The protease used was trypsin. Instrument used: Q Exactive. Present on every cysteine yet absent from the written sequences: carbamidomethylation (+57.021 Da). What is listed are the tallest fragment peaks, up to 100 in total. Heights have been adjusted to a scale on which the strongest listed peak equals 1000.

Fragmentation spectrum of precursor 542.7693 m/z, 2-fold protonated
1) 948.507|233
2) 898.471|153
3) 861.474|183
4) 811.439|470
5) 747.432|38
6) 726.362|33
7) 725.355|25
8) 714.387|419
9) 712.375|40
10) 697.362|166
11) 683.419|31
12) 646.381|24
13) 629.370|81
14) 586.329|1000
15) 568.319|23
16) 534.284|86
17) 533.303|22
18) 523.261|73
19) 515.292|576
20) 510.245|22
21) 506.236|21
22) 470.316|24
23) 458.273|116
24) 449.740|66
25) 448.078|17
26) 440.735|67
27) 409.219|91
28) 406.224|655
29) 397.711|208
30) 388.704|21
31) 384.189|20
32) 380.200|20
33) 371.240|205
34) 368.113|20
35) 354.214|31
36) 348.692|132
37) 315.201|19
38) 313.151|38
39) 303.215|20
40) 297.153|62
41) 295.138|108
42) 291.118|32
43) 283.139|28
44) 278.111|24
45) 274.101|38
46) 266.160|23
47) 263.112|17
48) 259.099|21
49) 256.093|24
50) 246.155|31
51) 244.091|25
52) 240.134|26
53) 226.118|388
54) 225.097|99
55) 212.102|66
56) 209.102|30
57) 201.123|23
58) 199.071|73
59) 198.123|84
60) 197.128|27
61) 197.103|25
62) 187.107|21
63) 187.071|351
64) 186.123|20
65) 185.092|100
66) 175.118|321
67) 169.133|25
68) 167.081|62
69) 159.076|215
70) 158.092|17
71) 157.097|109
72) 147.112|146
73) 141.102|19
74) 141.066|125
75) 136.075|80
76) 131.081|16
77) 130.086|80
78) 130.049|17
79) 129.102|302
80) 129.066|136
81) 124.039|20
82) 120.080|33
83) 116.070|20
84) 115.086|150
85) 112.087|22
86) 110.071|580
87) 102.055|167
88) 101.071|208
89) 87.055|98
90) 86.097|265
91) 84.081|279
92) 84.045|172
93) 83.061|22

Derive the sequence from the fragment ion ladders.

The uncharged mass of the precursor at m/z 542.7693 (2+) is 1083.524 Da.

y series read C-terminus first; origin at water plus a proton (19.018):
y1 175.118: +156.100 = R
y3 371.240: +196.122 = tentatively P + V, order unknown
y4 458.273: +87.033 = S
y5 515.292: +57.019 = G
y6 586.329: +71.037 = A
y7 714.387: +128.058 = Q
y8 811.439: +97.052 = P
y9 898.471: +87.032 = S
From the final y ion to the full peptide (MH+): 186.06 = tentatively W, or A + D, or E + G, order unknown

b fragments, read from the N-terminus, starting with one proton (1.007):
b? 187.071: +186.064 = tentatively W, or A + D, or E + G, order unknown
b? 274.101: +87.030 = S

Result: [gap 186.064]SPQAGS[gap 196.122]R, incomplete where a mass is shown.

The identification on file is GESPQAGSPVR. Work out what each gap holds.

- GE: calculated 186.064, observed 186.064
- PV: calculated 196.121, observed 196.122
Total: 1083.531 Da calculated, 1083.524 Da from the precursor.

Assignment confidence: 0.90
Assignments:
| m/z | ion |
|---|---|
| 84.045 | Imm-E-H2O |
| 101.071 | Imm-Q |
| 102.055 | Imm-E |
| 112.087 | Imm-R-NH3 |
| 129.066 | int AG |
| 157.097 | int SP-CO |
| 158.092 | y1-NH3 |
| 159.076 | a2 |
| 167.081 | int SP-H2O |
| 169.133 | int PV-CO |
| 175.118 | y1 |
| 185.092 | int SP |
| 187.071 | b2 |
| 197.128 | int PV |
| 198.123 | int PQ-CO |
| 226.118 | int PQ |
| 256.093 | b3-H2O |
| 274.101 | b3 |
| 295.138 | int SPQ-H2O |
| 297.153 | int PQA |
| 313.151 | int SPQ |
| 348.692 | y7-H2O^2 |
| 354.214 | y3-NH3 |
| 371.240 | y3 |
| 384.189 | int SPQA |
| 397.711 | y8-NH3^2 |
| 406.224 | y8^2 |
| 440.735 | y9-H2O^2 |
| 449.740 | y9^2 |
| 458.273 | y4 |
| 515.292 | y5 |
| 568.319 | y6-H2O |
| 586.329 | y6 |
| 697.362 | y7-NH3 |
| 714.387 | y7 |
| 811.439 | y8 |
| 898.471 | y9 |